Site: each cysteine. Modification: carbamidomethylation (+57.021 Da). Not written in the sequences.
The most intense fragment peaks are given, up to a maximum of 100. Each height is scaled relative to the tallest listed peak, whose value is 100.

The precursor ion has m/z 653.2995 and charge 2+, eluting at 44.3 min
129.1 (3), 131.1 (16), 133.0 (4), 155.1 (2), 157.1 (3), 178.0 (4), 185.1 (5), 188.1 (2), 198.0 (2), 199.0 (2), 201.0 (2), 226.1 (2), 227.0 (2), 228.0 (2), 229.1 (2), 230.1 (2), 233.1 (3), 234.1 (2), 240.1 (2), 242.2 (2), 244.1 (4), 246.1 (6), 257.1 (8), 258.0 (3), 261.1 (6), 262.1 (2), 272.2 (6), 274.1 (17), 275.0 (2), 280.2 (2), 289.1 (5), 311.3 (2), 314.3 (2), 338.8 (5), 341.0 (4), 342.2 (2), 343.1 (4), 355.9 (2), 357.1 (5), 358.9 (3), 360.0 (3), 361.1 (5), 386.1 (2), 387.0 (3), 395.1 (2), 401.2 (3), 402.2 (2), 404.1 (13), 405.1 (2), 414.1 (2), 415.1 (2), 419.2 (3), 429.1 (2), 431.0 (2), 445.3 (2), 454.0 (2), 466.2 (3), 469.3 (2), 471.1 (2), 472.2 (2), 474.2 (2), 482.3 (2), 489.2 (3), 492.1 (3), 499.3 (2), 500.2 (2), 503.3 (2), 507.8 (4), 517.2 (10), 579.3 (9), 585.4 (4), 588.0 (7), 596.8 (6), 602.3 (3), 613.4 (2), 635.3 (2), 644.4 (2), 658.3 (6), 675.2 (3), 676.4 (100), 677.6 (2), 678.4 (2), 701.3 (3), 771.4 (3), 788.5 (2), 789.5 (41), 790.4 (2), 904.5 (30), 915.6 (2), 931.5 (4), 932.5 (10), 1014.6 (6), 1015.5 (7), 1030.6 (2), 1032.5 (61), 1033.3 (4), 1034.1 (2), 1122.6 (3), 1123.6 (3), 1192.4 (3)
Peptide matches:
* LCQDLPCFSR[+10.0083], high
Modified residues: a heavy SILAC label on R10 | Intensity explained: 58% | Backbone bonds with an ion: 9 of 9 | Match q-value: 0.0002 | Neutral mass: 1304.584 Da | Order taken from the database: none
Peak labels: 185.1 (y1+); 272.2 (y2+); 419.2 (y3+); 579.3 (y4+); 676.4 (y5+); 789.5 (y6+); 904.5 (y7+); 1032.5 (y8+); 1192.4 (y9+); 274.1 (b2+); 517.2 (b4+); 401.2 (y3-H2O+); 658.3 (y5-H2O+); 771.4 (y6-H2O+); 1014.6 (y8-H2O+); 1015.5 (y8-NH3+); 500.2 (b4-NH3+); 246.1 (a2+); 489.2 (a4+); 602.3 (a5+); 677.6 (y5+ isotope); 790.4 (y6+ isotope); 1033.3 (y8+ isotope)

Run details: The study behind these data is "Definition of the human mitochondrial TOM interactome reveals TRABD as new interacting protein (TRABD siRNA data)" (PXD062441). The biological source of the sample is Homo sapiens. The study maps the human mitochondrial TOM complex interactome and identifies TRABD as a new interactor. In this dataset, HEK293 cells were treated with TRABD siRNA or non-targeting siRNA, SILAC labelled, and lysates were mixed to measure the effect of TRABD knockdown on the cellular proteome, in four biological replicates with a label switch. Conditions of this sample: strain: HEK293 Flp-In T-REx; material: whole cell lysate; medium: SILAC DMEM high glucose with 10% dialyzed FBS; time: 72 h after siRNA transfection; silac mix: TRABD siRNA versus non-targeting siRNA. Proteolysis: trypsin. Which instrument and fragmentation? Orbitrap Ascend and HCD. MS2 resolution: low (0.5 m/z tolerance).